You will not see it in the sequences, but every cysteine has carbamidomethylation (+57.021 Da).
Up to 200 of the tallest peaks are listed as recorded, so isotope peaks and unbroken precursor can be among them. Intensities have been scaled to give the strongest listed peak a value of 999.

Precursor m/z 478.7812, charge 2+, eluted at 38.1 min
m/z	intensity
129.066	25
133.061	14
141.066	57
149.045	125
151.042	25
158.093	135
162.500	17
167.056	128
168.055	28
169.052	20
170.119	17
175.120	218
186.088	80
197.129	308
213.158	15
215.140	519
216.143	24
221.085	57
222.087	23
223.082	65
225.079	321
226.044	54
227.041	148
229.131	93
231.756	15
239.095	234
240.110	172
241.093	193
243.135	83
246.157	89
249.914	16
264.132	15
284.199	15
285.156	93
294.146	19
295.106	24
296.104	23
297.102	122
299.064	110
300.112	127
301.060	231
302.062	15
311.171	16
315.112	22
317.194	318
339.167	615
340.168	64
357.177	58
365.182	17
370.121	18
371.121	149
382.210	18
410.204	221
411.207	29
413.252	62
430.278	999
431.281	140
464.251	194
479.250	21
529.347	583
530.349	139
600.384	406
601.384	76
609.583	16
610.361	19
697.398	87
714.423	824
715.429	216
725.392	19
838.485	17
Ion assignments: 175.12 y1, 246.16 y2, 317.19 y3, 430.28 y4, 529.35 y5, 600.38 y6, 714.42 y7, 243.14 b2, 357.18 b3, 158.09 y1-NH3, 229.13 y2-NH3, 413.25 y4-NH3, 697.40 y7-NH3, 339.17 b3-H2O, 410.20 b4-H2O, 215.14 a2, 186.09 int NA, 284.20 int AVL, 285.16 int NAV, 216.14 a2 M+1, 340.17 b3-H2O M+1, 411.21 b4-H2O M+1, 431.28 y4 M+1, 530.35 y5 M+1, 601.38 y6 M+1, 715.43 y7 M+1
Best candidate: ELNAVLAAR
Estimated confidence: confident, 99%
Mods: none; Elemental formula: C41H73N13O13; Calculated monoisotopic mass: 955.5451 Da; Share of listed intensity explained: 65%; Backbone bonds with an ion: 7 of 8; Organism: Brucella abortus; Order taken from the database: E1-L2

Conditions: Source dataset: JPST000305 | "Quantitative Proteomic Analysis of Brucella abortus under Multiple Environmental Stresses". The sample material stems from Brucella abortus. Sample conditions: strain: 104-M; material: cells. Digestion of the proteins employed trypsin. For these measurements the instrument was Q Exactive.